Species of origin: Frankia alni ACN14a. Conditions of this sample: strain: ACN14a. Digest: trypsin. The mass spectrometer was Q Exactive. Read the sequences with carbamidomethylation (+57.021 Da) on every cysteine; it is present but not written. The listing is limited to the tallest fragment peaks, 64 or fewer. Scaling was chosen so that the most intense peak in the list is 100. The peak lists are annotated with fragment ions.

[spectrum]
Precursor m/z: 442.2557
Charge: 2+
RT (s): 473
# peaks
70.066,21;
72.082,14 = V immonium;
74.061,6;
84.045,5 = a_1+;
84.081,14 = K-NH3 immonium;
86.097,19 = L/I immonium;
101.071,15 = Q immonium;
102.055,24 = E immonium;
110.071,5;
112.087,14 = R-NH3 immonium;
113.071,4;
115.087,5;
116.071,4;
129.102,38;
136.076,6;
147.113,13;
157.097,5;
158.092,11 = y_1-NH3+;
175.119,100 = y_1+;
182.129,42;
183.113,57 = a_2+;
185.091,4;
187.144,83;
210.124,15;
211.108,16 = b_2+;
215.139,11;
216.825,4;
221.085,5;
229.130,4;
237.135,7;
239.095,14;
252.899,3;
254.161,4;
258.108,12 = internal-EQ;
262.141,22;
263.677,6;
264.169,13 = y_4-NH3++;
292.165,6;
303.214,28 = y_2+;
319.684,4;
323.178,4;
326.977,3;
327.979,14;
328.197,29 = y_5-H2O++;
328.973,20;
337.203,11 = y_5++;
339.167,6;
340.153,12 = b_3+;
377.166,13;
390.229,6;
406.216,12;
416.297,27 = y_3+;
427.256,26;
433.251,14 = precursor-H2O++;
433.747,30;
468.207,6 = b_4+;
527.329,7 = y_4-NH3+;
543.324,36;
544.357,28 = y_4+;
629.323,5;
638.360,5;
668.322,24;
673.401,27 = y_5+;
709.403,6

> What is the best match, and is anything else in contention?
[Gln->pyro-Glu]-QVEQIKR
Certainty: confident, 99%
Also possible: none